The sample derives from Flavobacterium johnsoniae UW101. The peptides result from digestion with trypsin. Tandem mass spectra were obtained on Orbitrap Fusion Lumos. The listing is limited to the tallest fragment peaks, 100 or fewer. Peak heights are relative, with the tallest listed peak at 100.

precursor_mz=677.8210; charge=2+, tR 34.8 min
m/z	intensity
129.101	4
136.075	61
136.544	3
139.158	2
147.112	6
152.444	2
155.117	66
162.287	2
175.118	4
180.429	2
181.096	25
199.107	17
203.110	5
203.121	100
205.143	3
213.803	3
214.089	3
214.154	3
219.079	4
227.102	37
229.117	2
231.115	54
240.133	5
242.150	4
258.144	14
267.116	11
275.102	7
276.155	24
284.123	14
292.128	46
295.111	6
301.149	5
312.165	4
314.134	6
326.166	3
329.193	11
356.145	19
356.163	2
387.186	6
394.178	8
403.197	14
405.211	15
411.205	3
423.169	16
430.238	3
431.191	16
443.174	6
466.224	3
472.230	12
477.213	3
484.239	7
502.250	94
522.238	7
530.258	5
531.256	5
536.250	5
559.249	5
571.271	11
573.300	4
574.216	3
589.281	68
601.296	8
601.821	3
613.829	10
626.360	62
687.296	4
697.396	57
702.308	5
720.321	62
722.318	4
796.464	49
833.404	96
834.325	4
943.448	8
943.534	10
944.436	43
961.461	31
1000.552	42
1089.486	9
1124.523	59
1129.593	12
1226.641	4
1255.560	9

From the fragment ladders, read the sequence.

The precursor has m/z 677.8210 and charge 2+, which gives a neutral mass of 1353.627 Da.

y series, C-terminal residue first, counted from water plus a proton (19.018):
y1 147.112: +128.094 = K
y2 276.155: +129.043 = E
y4 502.250: +226.095 = a gap consistent with E + P
y5 589.281: +87.031 = S
y6 720.321: +131.040 = M
y7 833.404: +113.083 = L/I
y8 961.461: +128.057 = Q
y9 1124.523: +163.062 = Y
y10 1255.560: +131.037 = M
Beyond the last y ion, up to the whole peptide (MH+): 99.07 = V

Reading the b ions from the N-terminus, with a proton (1.007) as the start:
b2 231.115: +230.108 = a gap consistent with E + T, or M + V
b3 394.178: +163.063 = Y
b4 522.238: +128.060 = Q

The steps fix VMYQLMS<gap 226.095>EK, where a mass stands for residues that they leave open. L is written for L/I.

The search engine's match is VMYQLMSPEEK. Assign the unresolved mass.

- PE: calculated 226.095, observed 226.095
The peptide's calculated mass is 1353.631 Da.

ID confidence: 99%
Ions assigned: 203.121 -> a2 | 833.404 -> y7 | 502.250 -> y4 | 589.281 -> y5 | 720.321 -> y6 | 136.075 -> immonium Y | 1124.523 -> y9 | 231.115 -> b2 | 292.128 -> int(YQ) | 944.436 -> y8-17 | 227.102 -> int(PE) | 961.461 -> y8 | 276.155 -> y2 | 356.145 -> int(PEE) | 199.107 -> int(PE-28) | 423.169 -> int(MYQ) | 405.211 -> int(YQL) | 258.144 -> y2-18 | 472.230 -> y8-18^2 | 571.271 -> y5-18 | 267.116 -> int(MY-28) | 1255.560 -> y10 | 943.448 -> y8-18 | 394.178 -> b3 | 484.239 -> y4-18 | 522.238 -> b4 | 443.174 -> int(SPEE) | 387.186 -> y3-18 | 295.111 -> int(MY) | 147.112 -> y1 | 314.134 -> int(SPE) | 536.250 -> int(MYQL) | 702.308 -> y6-18 | 242.150 -> int(QL) | 129.101 -> y1-18 | 219.079 -> int(MS) | 214.154 -> int(QL-28)